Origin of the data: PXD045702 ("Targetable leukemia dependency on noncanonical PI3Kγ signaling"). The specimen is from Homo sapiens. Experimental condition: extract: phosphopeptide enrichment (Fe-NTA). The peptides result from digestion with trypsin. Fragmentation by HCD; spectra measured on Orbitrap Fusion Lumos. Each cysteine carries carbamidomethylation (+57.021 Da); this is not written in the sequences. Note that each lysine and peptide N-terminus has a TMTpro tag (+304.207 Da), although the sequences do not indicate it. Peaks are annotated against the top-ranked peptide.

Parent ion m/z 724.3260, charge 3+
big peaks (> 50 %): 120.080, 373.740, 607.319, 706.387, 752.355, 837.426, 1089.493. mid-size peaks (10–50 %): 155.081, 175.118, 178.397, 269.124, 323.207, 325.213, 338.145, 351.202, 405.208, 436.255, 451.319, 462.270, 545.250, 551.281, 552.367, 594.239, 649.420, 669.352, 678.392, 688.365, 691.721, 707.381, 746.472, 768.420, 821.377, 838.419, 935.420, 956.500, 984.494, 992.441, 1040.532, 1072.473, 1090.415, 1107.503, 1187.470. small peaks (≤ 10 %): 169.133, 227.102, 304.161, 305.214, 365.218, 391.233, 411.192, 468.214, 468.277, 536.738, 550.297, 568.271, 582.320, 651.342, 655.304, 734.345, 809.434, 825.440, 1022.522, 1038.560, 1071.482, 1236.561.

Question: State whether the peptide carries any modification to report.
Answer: Yes. Mods: phosphorylation on S10.

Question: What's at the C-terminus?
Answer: The residue is arginine (R).

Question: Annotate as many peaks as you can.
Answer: y1 at 175.118, y2 at 304.161, y3 at 405.208, y4 at 568.271, y5 at 655.304, y6 at 752.355, y9 at 1090.415, y10 at 1187.470, y10++ at 594.239, b1 at 436.255, b2 at 550.297, b3 at 607.319, b4 at 706.387, b5 at 837.426, b6 at 984.494, y6-H2O at 734.345, y7-H3PO4 at 821.377, y7-H3PO4++ at 411.192, y8-H3PO4 at 935.420, y8-H3PO4++ at 468.214, y9-H3PO4 at 992.441, y10-H3PO4 at 1089.493, y10-H3PO4++ at 545.250, y11-H3PO4 at 1236.561, a4 at 678.392, a5 at 809.434, a6 at 956.500, int PG at 155.081, int PGN at 269.124, Imm-F at 120.080, tag ion at 305.214

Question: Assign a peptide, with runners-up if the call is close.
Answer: MNGVMFPGNS(+79.97)PSYTER
Estimated confidence: 99%
Close rivals: none found

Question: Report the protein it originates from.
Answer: Serine/threonine-protein phosphatase 4 regulatory subunit 2 (PPP4R2, Q9NY27), residues 150 to 165.

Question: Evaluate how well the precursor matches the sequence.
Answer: Calculated m/z: 724.3256; error: +0.6 ppm.